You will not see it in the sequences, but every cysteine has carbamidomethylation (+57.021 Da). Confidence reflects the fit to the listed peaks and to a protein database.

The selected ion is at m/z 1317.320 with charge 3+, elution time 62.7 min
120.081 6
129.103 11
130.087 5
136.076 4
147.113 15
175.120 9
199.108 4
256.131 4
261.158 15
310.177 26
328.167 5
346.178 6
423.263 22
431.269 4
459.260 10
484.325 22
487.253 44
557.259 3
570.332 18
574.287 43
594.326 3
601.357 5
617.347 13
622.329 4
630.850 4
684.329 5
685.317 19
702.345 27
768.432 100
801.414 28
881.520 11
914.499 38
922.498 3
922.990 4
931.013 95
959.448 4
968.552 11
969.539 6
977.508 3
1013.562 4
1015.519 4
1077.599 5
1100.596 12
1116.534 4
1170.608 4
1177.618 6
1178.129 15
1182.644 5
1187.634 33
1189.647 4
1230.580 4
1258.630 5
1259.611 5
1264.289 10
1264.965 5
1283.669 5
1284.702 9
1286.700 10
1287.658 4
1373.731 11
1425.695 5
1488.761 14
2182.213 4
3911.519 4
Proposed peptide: [+42.0106]-ATGAIKVTETRTGPLGCSNYDNLDSVSSVLVQSPENK
How sure: probable
Other candidates: none close
Mods: acetylation on the N-terminus; From protein: BMP/retinoic acid-inducible neural-specific protein 2 (BRINP2, Q9C0B6); Precursor neutral mass: 3948.938 Da
Annotation: y1 = 147.11; y2 = 261.16; y4 = 487.25; y5 = 574.29; y6 = 702.35; y7 = 801.41; y8 = 914.50; y9 = 1013.56; y10 = 1100.60; y11 = 1187.63; y11++ = 594.33; y12 = 1286.70; y13 = 1373.73; y14 = 1488.76; b27++ = 1425.70; y1-H2O = 129.10; y1-NH3 = 130.09; y5-NH3 = 557.26; y6-H2O = 684.33; y6-NH3 = 685.32; y11-NH3 = 1170.61; internal-TGP = 256.13; imm Y = 136.08

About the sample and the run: The specimen is from Homo sapiens. Fragmentation used: HCD.